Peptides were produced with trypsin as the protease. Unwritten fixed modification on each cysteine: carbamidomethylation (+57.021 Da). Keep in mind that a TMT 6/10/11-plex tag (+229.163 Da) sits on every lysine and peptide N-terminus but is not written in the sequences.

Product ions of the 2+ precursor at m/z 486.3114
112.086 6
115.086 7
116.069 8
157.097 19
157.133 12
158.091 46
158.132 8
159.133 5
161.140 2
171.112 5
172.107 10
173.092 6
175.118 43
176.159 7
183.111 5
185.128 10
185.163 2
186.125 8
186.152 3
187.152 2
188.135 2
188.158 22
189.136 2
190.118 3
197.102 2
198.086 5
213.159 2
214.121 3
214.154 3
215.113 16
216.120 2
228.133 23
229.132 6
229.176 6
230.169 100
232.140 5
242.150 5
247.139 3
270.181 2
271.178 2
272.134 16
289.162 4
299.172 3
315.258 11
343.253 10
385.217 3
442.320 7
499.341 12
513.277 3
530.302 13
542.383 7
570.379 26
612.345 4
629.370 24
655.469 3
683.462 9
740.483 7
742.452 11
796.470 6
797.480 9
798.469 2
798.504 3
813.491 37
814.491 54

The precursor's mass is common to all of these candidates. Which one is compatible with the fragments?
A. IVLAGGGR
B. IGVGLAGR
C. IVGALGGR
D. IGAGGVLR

(C)

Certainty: confident, 99%
Peaks accounted for: 112.086 is R-NH3 immonium, 158.091 is y1-NH3, 175.118 is y1, 215.113 is y2-NH3, 228.133 is VGA internal, 230.169 is whole tag, 232.140 is y2, 242.150 is GAL internal, 272.134 is y3-NH3, 289.162 is y3, 299.172 is GALG internal, 315.258 is a1, 343.253 is b1, 385.217 is y4-NH3, 442.320 is b2, 499.341 is b3, 513.277 is y6-NH3, 530.302 is y6, 542.383 is a4, 570.379 is b4, 612.345 is y7-NH3, 629.370 is y7, 655.469 is a5, 683.462 is b5, 740.483 is b6